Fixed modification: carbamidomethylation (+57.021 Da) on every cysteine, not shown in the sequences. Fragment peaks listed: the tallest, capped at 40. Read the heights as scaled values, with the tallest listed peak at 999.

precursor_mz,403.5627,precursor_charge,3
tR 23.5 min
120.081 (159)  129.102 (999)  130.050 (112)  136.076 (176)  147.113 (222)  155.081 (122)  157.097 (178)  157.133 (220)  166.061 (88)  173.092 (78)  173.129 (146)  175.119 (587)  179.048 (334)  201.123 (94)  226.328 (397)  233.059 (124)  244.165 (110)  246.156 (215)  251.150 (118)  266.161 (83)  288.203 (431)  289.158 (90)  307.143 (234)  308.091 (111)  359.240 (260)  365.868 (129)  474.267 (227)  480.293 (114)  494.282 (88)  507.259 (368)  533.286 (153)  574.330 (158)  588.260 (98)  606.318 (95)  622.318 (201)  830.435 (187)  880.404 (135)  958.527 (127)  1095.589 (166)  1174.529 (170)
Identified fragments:
y1 175.119
y3 359.240
y4 474.267
y2 246.156
y7 830.435
y9 1095.589
y9³⁺ 365.868
y8 958.527
b2 251.150
Proposed peptide: IHKELNDLAR (99%)
Modified residues: none
Molecular formula: C52H89N17O16
Monoisotopic mass: 1207.6673 Da
Precursor mass error: -0.9 ppm
Bond coverage: 7 of 9
Protein: Ubiquitin-conjugating enzyme E2 D2 (Ube2d2, P62839)
Organism: Rattus norvegicus
Residues the ladder does not order: E4-N6

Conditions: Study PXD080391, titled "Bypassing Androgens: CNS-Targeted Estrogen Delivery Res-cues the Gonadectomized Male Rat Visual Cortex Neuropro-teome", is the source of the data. The biological source of the sample is Rattus norvegicus. Visual cortex homogenized in 8 M urea, reduced, alkylated, trypsin digested, C18 cleanup; nanoLC on PepMap Neo C18 with Orbitrap Exploris 480, positive mode, DDA (90 min gradient) and DIA (60 min, variable 8 m/z windows). Recorded for this sample: strain: Brown Norway; material: visual cortex; treatment: orchiectomy. Peptides were produced with trypsin as the protease. Source instrument: Orbitrap Exploris 480.